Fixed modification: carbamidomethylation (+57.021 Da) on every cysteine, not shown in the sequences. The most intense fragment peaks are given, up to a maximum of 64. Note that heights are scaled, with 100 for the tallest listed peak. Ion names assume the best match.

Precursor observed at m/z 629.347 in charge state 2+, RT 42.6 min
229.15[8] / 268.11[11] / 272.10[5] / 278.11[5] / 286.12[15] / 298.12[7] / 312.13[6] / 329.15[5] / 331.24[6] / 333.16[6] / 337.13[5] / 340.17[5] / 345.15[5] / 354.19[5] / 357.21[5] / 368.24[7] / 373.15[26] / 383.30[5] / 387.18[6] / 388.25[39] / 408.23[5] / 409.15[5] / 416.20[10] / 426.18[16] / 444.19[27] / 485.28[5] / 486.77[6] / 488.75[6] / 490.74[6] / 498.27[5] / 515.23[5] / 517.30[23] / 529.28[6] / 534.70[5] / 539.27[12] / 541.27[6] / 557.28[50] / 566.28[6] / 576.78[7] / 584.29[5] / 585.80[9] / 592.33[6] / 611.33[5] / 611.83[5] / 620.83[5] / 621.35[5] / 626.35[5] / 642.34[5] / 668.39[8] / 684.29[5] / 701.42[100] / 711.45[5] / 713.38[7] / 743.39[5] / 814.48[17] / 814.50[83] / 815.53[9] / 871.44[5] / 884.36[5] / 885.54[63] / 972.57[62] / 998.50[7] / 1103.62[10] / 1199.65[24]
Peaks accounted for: {"y3 +ALK": 331.24, "y4 +G": 388.25, "y5 +E": 517.30, "y7 +AL": 701.42, "y8 +L": 814.50, "y9 +A": 885.54, "y10 +S": 972.57, "y11 +M": 1103.62, "b3 +GPM": 286.12, "b4 +S": 373.15, "b5 +A": 444.19, "b6 +L": 557.28, "b11": 998.50, "b3-H2O": 268.11, "b5-H2O": 426.18, "b6-H2O": 539.27, "a5": 416.20, "a6": 529.28, "precursor-NH3^2": 620.83}
Hits:
1) GPMSALALEGALK [99%]
Monoisotopic mass: 1256.6799 Da
Intensity explained: 67%
Bonds covered: 9 of 12
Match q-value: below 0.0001
From protein: Glutamine--fructose-6-phosphate aminotransferase [isomerizing] (glmS, Q9ABV2)
Position in protein: 470-482
Precursor neutral mass: 1256.679 Da

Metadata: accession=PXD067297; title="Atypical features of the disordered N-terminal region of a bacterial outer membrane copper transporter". Sampled organism(s): Caulobacter vibrioides NA1000. Proteins were cut into peptides with trypsin. Source instrument: timsTOF Pro.